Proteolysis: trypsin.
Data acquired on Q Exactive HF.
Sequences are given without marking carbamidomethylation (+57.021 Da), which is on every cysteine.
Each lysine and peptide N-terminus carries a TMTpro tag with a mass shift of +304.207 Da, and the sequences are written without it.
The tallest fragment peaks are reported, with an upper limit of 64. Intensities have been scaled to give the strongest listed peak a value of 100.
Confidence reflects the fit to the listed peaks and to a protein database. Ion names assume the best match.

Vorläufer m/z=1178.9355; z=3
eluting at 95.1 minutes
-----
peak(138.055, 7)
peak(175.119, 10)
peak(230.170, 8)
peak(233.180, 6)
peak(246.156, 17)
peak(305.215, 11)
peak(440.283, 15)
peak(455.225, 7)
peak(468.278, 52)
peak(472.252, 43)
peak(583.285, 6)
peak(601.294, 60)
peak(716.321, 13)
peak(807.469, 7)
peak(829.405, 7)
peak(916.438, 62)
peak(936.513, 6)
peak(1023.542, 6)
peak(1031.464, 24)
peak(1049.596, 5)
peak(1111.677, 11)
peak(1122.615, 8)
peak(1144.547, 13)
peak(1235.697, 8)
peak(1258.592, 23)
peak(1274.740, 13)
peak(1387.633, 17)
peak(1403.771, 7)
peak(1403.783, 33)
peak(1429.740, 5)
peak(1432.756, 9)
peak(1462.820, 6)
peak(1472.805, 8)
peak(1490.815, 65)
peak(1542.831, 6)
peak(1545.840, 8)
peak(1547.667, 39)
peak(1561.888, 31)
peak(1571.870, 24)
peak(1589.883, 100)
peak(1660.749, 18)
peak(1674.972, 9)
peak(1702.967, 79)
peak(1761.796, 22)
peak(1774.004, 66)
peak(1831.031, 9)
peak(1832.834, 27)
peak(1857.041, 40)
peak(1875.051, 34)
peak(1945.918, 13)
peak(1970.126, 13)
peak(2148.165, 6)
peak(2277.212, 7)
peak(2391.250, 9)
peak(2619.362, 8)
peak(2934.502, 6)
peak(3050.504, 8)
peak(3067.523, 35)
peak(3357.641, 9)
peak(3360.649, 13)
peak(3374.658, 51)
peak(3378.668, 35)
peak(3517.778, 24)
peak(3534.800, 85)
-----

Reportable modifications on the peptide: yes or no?
No reportable modification.

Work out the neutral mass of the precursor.
By the relation M = (m/z − 1.00728) × 3, M is 3533.785 Da.

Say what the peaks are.
y1 +R	175.119
y2 +A	246.156
y4 +PE	472.252
y5 +E	601.294
y6 +D	716.321
y7 +L	829.405
y8 +S	916.438
y9 +D	1031.464
y10 +L	1144.547
y11 +N	1258.592
y12 +E	1387.633
y13 +C	1547.667
y14 +L	1660.749
y15 +T	1761.796
y16 +A	1832.834
y17 +I	1945.918
y24	3067.523
b1 +Y	468.278
b4 +PNK	1111.677
b5 +Y	1274.740
b6 +E	1403.783
b7 +S	1490.815
b8 +V	1589.883
b9 +I	1702.967
b10 +A	1774.004
b11 +T	1875.051
b13 +LC	2148.165
b14 +E	2277.212
b15 +N	2391.250
b17 +LD	2619.362
b20 +SLD	2934.502
y4-NH3	455.225
y5-H2O	583.285
y24-NH3	3050.504
b7-H2O	1472.805
b8-H2O	1571.870
b11-H2O	1857.041
b12-H2O	1970.126
a1	440.283
a7	1462.820
a8	1561.888
a9	1674.972
p	3534.800
PNKY internal	807.469
PNKYE internal	936.513
PNKYES internal	1023.542
tag ion	305.215

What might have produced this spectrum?
1. YPNKYESVIATLCENLDSLDEPEAR (very high, 99%)

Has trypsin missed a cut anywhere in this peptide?
Yes, 1: after K4.